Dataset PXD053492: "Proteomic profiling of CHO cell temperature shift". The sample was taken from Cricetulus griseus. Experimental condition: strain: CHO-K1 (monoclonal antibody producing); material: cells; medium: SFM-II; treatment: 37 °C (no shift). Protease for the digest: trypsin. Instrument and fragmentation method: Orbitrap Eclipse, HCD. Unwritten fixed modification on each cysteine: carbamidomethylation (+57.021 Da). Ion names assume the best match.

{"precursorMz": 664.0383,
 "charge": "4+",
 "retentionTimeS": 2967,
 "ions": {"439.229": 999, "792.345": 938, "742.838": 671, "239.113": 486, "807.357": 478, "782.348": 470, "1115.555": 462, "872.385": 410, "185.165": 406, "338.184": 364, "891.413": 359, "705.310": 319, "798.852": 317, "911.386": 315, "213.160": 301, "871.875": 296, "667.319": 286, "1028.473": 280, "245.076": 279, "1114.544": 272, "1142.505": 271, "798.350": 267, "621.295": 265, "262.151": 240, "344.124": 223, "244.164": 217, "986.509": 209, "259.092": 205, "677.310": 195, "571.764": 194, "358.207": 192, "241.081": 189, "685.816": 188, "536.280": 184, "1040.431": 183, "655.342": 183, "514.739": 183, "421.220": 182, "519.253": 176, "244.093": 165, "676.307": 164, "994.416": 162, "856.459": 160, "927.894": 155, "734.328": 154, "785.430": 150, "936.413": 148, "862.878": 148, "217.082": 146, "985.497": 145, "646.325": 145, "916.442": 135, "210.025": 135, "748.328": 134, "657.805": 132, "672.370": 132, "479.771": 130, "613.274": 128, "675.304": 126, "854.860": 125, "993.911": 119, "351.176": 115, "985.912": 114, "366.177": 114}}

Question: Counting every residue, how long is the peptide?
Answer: Residue count: 23.

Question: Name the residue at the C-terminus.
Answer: Arginine (R).

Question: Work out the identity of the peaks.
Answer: 262.151 is y2 +SR | 519.253 is y4 +QE | 705.310 is y6 +GE | 792.345 is y7 +S | 891.413 is y8 +V | 1028.473 is y9 +H | 514.739 is y9²⁺ | 1142.505 is y10 +N | 571.764 is y10²⁺ | 621.295 is y11²⁺ +V | 685.816 is y12²⁺ +E | 742.838 is y13²⁺ +N | 807.357 is y14²⁺ +E | 871.875 is y15²⁺ +E | 993.911 is y17²⁺ +DE | 239.113 is b2 +TH | 338.184 is b3 +V | 439.229 is b4 +T | 536.280 is b5 +P | 667.319 is b6 +M | 782.348 is b7 +D | 911.386 is b8 +E | 1040.431 is b9 +E | 734.328 is y13-NH3²⁺ | 798.350 is y14-H2O²⁺ | 798.852 is y14-NH3²⁺ | 862.878 is y15-H2O²⁺ | 927.894 is y16-NH3²⁺ | 421.220 is b4-H2O | 994.416 is b18-H2O²⁺ | 217.082 is int(ES) | 241.081 is int(EE-H2O) | 244.093 is int(EN) | 245.076 is int(DE) | 259.092 is int(EE) | 344.124 is int(PMD) | 351.176 is int(VNH) | 872.385 is y15²⁺ isotope

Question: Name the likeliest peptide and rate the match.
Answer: THVTPMDEEENEVNHVSGEQESR (99%)

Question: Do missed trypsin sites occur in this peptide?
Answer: No missed cleavages.

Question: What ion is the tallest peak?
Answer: Peak m/z 439.229 -> b4: the first 4 residues (THVT), charge 1+.

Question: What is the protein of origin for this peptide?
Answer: WD repeat-containing protein 48 (H671_4g11824, A0A061I8X4), residues 402 to 424 (other genes whose proteins hold it: 1).

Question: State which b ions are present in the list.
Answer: b2, b3, b4, b5, b6, b7, b8 and b9.